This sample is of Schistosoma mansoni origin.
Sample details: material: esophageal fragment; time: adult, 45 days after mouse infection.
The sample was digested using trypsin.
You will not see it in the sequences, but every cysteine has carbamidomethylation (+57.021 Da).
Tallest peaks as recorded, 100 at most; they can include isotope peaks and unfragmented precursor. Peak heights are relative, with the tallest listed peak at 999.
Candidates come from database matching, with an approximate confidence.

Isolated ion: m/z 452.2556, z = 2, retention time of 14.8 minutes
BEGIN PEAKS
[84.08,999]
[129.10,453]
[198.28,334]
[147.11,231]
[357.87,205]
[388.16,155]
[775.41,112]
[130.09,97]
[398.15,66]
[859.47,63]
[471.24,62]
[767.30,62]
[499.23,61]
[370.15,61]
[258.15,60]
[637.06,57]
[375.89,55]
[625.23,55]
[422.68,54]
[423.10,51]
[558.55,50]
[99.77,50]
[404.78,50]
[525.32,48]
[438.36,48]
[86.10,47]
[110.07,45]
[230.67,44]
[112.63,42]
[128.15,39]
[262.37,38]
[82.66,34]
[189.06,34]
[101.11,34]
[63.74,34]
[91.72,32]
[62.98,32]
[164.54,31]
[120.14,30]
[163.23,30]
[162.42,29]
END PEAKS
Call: KSYHIQK
Confidence: probable, 90%
Monoisotopic mass: 902.4974 Da
Explained intensity: 53%
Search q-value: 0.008
Protein's organism: Schistosoma mansoni
What each peak is: 84.08: immonium K-NH3; 86.10: immonium L/I; 101.11: a1; 110.07: immonium H; 129.10: y1-H2O; 130.09: y1-NH3; 147.11: y1; 258.15: y2-NH3; 499.23: b4-NH3; 525.32: y4; 775.41: y6